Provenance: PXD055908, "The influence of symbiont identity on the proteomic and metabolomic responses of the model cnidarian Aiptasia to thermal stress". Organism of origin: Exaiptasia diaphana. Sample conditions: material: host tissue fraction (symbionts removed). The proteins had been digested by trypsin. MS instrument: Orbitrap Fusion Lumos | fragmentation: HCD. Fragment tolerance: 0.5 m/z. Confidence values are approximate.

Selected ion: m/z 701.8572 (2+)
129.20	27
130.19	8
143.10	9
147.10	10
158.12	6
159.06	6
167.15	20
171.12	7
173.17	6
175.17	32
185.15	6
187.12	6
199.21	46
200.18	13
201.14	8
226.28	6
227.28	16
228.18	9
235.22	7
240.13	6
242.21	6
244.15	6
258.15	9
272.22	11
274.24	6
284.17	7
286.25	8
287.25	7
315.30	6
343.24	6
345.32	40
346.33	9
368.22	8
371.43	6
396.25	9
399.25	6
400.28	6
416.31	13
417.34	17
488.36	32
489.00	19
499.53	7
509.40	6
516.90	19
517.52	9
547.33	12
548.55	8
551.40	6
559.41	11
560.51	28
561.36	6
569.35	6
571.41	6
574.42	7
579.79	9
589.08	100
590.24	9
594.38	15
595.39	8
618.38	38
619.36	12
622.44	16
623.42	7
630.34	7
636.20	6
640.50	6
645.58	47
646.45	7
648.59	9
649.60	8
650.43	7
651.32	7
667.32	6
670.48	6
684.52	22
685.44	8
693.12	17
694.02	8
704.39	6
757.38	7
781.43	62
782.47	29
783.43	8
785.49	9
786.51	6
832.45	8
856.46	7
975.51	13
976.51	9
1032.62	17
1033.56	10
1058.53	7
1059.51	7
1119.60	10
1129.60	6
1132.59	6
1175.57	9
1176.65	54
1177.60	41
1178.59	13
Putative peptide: LIGSGH[Carbamidomethyl]YASDAVR
Conf.: 90%
Precursor mass error: -0.2 ppm
Bond coverage: 11 of 12
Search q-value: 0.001
Protein: Spectrin alpha chain (A0A913XIN2)
Order taken from the database: S9-D10
Peak annotations: 158.12 (y1-NH3), 175.17 (y1), 199.21 (a2), 227.28 (b2), 274.24 (y2), 284.17 (b3), 343.24 (a4), 345.32 (y3), 371.43 (b4), 488.36 (y8²⁺), 516.90 (y9²⁺), 547.33 (y5), 560.51 (y10²⁺), 589.08 (y11²⁺), 594.38 (a6), 618.38 (y6), 619.36 (y6 M+1), 622.44 (b6), 623.42 (b6 M+1), 645.58 (y12²⁺), 693.12 (parent-H2O²⁺), 781.43 (y7), 782.47 (y7 M+1), 785.49 (b7), 786.51 (b7 M+1), 856.46 (b8), 975.51 (y8), 976.51 (y8 M+1), 1032.62 (y9), 1033.56 (y9 M+1), 1058.53 (b10), 1119.60 (y10), 1129.60 (b11), 1176.65 (y11), 1177.60 (y11 M+1)